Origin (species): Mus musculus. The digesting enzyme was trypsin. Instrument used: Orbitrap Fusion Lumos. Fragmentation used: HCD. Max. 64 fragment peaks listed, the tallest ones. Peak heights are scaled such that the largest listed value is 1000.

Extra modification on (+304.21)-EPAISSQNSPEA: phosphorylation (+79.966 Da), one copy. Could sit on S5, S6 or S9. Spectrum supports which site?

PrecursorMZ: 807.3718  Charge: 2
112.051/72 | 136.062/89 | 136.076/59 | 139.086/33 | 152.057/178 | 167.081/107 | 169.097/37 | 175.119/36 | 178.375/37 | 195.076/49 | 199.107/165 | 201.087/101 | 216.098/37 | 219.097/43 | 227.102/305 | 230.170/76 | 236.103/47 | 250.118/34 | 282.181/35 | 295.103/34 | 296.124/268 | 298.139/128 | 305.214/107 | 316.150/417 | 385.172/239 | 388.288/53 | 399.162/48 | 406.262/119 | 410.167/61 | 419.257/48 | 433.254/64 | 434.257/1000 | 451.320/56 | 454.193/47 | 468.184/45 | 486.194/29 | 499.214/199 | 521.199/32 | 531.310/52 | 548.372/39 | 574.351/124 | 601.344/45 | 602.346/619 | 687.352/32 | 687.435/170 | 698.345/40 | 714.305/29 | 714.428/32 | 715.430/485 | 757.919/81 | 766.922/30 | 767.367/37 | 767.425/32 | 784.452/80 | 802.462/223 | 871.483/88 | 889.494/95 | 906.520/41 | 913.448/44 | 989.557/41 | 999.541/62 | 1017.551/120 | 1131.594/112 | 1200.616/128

S9 carries the modification: (+304.21)-EPAISSQNS(+79.97)PEA. The observation of b6 at 889.494, b7 at 1017.551 and b8 at 1131.594 is consistent with S9 and inconsistent with S6. Fits S9, not S5: b5 at 802.462, b7 at 1017.551 and b8 at 1131.594.

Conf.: confident
Explained peaks: 434.257: b1, 602.346: b3, 715.430: b4, 316.150: y3, 227.102: internal PE, 385.172: y4-98, 802.462: b5, 499.214: y5-98, 687.435: a4, 199.107: internal PE-28, 1200.616: b9-98, 298.139: y3-18, 574.351: a3, 1017.551: b7, 406.262: a1, 1131.594: b8, 305.214: tag ion, 201.087: y2-18, 889.494: b6, 871.483: b6-18, 784.452: b5-18, 999.541: b7-18, 531.310: b2, 219.097: y2, 989.557: a7, 169.097: internal PA, 216.098: internal SQ, 282.181: internal PAI, 714.305: y7-98